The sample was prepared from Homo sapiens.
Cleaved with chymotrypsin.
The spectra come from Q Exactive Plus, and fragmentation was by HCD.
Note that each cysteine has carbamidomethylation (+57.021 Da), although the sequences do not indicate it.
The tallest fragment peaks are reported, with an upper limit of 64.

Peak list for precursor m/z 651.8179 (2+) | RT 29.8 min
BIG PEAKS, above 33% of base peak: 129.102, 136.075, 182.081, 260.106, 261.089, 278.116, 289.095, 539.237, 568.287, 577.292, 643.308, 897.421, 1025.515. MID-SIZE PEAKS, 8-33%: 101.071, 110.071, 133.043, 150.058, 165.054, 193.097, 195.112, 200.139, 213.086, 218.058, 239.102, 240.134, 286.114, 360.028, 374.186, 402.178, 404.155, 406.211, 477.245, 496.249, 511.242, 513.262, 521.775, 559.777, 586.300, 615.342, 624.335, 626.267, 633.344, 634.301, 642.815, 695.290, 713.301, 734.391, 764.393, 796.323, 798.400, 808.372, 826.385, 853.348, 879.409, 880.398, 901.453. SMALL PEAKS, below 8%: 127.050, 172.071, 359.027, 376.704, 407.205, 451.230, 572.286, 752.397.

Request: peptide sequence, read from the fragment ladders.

With a charge of 2+, the precursor at m/z 651.8179 amounts to 1301.621 Da as a neutral molecule.

From a start of water plus a proton (19.018), the y ions read from the C-terminal end:
y1 150.058: +131.040 = M
y2 278.116: +128.058 = Q
y3 406.211: +128.095 = K
y4 477.245: +71.034 = A
y? 764.393: +287.148 = a gap that fits M + R (order open)
y? 901.453: +137.060 = H
Last y ion to whole peptide (MH+): 401.18 = a stretch that the mass alone does not identify

Start at 1.007 (a proton) and follow the b series from the N-terminus:
b2 218.058: +217.051 = a gap that fits C(+57.02) + G (order open)
b3 289.095: +71.037 = A
b4 402.178: +113.083 = L/I
b5 539.237: +137.059 = H
b6 626.267: +87.030 = S
b7 713.301: +87.034 = S
b8 826.385: +113.084 = L/I
b9 897.421: +71.036 = A
b10 1025.515: +128.094 = K
The whole peptide (MH+ - H2O) lies 259.10 above the last b ion, matching a gap that fits C(+57.02) + V, or M + Q (order open)

Together the steps give <gap 217.051>ALHSSLAKQM, with each open stretch written as its mass. Leu and Ile weigh the same, so both are written L.

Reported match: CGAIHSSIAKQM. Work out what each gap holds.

Gap 217.051 -> C(cam)G (217.052)
Calculated mass 1301.622 Da; observed 1301.621 Da.

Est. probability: 0.99
Matched peaks: 101.071 = imm. Q, 110.071 = imm. H, 133.043 = a1, 150.058 = y1, 200.139 = internal-AK, 218.058 = b2, 260.106 = y2-H2O, 261.089 = y2-NH3, 278.116 = y2, 289.095 = b3, 374.186 = y7-NH3²⁺, 402.178 = b4, 406.211 = y3, 451.230 = y8²⁺, 477.245 = y4, 511.242 = a5, 513.262 = b10²⁺, 539.237 = b5, 568.287 = b11-H2O²⁺, 577.292 = b11²⁺, 626.267 = b6, 642.815 = prec-H2O²⁺, 643.308 = prec-NH3²⁺, 695.290 = b7-H2O, 713.301 = b7, 764.393 = y7, 808.372 = b8-H2O, 826.385 = b8, 879.409 = b9-H2O, 897.421 = b9, 901.453 = y8, 1025.515 = b10